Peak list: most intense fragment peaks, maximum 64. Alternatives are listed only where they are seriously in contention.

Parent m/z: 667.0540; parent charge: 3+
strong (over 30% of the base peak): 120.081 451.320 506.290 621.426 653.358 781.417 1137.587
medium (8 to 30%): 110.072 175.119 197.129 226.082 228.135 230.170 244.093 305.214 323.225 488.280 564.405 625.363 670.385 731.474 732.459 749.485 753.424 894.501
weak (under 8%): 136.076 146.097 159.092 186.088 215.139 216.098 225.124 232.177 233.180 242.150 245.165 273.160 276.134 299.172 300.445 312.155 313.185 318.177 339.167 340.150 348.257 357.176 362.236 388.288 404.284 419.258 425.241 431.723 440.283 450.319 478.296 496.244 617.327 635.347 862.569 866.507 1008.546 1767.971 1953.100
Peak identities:
- 451.320: y(1) +K[TMTpro]
- 564.405: y(2) +L
- 621.426: y(3) +G
- 749.485: y(4) +Q
- 862.569: y(5) +L
- 362.236: b(1) +[TMTpro]-G
- 419.258: b(2) +G
- 506.290: b(3) +S
- 653.358: b(4) +F
- 781.417: b(5) +Q
- 894.501: b(6) +L
- 1008.546: b(7) +N
- 1137.587: b(8) +E
- 731.474: y(4)-H2O
- 732.459: y(4)-NH3
- 488.280: b(3)-H2O
- 635.347: b(4)-H2O
- 478.296: a(3)
- 625.363: a(4)
- 753.424: a(5)
- 866.507: a(6)
- 186.088: internal QG
- 216.098: internal NE-CO
- 226.082: internal NE-H2O
- 228.135: internal LN
- 242.150: internal QL
- 244.093: internal NE
- 276.134: internal FQ
- 299.172: internal LQG
- 339.167: internal LNE-H2O
- 357.176: internal LNE
- 120.081: immonium F
- 305.214: tag ion
Peptide candidates: {"[TMTpro]-GGSFQLNELQGLK[TMTpro]": 0.99}
Modifications: a TMTpro tag on the N-terminus and a TMTpro tag on K13
Chemical formula: C77[13C]14H149N19[15N]4O26
Theoretical neutral mass: 1998.1395 Da
Protein match: Lactotransferrin (LTF, P02788)
Organism: Homo sapiens
Neutral mass: 1998.140 Da

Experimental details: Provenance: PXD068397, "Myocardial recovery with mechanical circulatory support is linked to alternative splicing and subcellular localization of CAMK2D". This one is from Homo sapiens. The peptides come from proteins digested with trypsin. Note that the instrument was Q Exactive HF-X. Fragment m/z values are singly charged equivalents where a charge could be assigned, and as recorded otherwise.